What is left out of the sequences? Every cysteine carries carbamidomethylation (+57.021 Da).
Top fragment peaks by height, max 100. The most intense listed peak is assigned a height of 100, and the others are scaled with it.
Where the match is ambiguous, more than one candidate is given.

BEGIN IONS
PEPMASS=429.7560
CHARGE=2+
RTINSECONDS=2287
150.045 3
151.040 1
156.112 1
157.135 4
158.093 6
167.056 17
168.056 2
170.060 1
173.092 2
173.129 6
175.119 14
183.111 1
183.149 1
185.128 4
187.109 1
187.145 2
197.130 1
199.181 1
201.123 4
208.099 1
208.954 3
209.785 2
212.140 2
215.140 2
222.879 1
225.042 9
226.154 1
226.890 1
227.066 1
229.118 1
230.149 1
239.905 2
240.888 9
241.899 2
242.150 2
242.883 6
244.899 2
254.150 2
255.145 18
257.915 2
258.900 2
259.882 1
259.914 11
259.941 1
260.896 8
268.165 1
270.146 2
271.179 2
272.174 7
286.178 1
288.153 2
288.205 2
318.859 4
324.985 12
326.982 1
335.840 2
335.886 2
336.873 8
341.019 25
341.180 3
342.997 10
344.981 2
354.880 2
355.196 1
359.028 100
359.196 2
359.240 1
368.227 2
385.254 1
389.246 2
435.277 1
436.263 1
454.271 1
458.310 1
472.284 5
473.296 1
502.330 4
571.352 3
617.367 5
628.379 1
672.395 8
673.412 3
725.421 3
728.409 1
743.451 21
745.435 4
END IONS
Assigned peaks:
mz,ion
175.12,y(1)
288.21,y(2)
389.25,y(3)
502.33,y(4)
617.37,y(5)
745.44,y(6)
242.15,b(2)
158.09,y(1)-NH3
271.18,y(2)-NH3
ID: LQDLTLR (very likely)
Modifications: none; Elemental formula: C37H67N11O12; Calculated mass: 857.4971 Da; Residues the ladder does not order: none

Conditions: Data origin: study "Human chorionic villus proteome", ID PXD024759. Material from Homo sapiens was analysed. Experimental condition: material: chorionic villus. The proteins had been digested by trypsin. MS instrument: Q Exactive.